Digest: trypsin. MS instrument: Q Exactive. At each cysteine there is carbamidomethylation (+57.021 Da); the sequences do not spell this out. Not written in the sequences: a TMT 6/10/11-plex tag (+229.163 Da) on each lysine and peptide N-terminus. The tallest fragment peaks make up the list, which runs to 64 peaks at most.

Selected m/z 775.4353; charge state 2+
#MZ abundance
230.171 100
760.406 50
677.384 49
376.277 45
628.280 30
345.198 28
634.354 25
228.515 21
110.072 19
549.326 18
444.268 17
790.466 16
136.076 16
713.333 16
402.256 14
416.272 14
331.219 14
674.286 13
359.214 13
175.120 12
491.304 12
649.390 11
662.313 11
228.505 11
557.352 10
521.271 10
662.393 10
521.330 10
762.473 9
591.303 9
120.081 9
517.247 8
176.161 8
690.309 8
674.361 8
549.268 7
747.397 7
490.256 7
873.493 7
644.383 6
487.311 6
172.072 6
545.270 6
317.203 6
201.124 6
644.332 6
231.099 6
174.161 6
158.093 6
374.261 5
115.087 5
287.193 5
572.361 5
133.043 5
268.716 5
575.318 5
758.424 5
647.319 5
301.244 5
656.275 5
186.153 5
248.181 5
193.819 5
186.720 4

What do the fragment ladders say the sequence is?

Neutral precursor mass: 1548.856 Da, from m/z 775.4353 at charge 2+.

y ladder (C-terminus first), start = water + proton (19.018):
y1 376.277: +357.259 = K(+229.16)
y2 491.304: +115.027 = D
y? 760.406: +269.102 = an unassigned stretch
y? 873.493: +113.087 = L/I
Step from the last y ion to MH+: 676.37 = an unassigned stretch

b series (read from the N-terminus; start 1.007, a proton):
b1 331.219: +330.212 = T with the terminal +229.16
b2 402.256: +71.037 = A
b3 549.326: +147.070 = F
b4 677.384: +128.058 = Q
b5 790.466: +113.082 = L/I

Together the steps give TAFQL[269.102 Da]DK, with each open stretch written as its mass. Each L may be isoleucine.

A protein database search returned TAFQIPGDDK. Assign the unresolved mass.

PGD accounts for the 269.102 gap (calc. 269.101).
The whole peptide comes to 1548.855 Da, against 1548.856 measured.

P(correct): 99%
What each peak is:
y1+	376.277
y2+	491.304
y5+	760.406
y6+	873.493
b1+	331.219
b2+	402.256
b3+	549.326
b4+	677.384
b5+	790.466
a2+	374.261
a3+	521.330
a4+	649.390
a5+	762.473
immonium F	120.081
cleaved tag	230.171